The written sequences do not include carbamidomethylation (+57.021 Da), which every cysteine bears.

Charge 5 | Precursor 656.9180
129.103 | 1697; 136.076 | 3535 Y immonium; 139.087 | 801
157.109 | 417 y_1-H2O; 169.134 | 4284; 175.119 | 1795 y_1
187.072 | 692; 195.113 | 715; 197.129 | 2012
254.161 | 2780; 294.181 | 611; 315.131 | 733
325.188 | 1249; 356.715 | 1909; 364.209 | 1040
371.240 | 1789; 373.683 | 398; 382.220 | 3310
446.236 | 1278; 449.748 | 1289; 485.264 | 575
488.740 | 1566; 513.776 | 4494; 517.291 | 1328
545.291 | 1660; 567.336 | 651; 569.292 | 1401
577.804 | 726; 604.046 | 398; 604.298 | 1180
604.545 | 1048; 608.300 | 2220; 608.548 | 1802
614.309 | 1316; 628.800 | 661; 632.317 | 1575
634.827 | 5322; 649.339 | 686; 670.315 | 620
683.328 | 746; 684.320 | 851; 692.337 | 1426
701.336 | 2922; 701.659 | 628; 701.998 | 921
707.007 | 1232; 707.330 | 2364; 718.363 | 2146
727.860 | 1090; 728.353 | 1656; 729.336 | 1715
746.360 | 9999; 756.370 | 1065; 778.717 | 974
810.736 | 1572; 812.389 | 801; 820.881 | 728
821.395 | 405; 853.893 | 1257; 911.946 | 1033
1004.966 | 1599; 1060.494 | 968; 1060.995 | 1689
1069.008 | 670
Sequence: AGGAVLSILDEM(ox)ENVFVWEHLQSYEGQSR
ID confidence: 45%
Other possibilities: something else 55%

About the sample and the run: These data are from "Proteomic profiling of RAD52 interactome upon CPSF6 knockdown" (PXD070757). Biological source: Homo sapiens. The proteins had been digested by trypsin. The measurements used Q Exactive as the mass spectrometer and HCD for fragmentation.